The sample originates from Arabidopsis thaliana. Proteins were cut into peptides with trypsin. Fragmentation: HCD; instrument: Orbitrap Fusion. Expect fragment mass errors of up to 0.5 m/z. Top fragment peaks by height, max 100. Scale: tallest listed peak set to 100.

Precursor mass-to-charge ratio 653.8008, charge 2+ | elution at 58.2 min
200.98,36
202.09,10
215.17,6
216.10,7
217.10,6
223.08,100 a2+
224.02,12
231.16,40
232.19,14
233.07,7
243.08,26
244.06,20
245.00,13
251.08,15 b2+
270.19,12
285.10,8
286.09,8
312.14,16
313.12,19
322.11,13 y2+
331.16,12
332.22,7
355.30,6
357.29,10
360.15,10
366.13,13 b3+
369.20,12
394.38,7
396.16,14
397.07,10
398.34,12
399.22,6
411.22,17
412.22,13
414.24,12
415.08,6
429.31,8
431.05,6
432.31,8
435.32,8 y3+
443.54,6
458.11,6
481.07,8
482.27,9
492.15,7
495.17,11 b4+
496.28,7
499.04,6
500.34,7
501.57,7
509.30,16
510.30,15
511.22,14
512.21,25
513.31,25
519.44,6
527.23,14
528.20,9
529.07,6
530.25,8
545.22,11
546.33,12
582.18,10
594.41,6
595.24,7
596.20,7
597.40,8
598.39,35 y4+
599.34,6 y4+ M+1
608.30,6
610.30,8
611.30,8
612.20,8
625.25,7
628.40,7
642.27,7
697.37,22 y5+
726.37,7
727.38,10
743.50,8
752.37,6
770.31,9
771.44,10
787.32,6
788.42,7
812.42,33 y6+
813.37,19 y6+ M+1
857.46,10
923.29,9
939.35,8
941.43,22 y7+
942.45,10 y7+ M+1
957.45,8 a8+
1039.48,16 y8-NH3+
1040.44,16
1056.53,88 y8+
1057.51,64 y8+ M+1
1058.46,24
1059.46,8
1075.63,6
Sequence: SYDEDVYIFR
Match confidence: 99%
Also possible: none in contention
Modified residues: none
Monoisotopic mass: 1305.5877 Da
Share of listed intensity explained: 35%
Observed mass: 1305.587 Da
Peptide ends: one end was not made by the enzyme
Residues whose order the peaks leave open: S1-Y2, F9-R10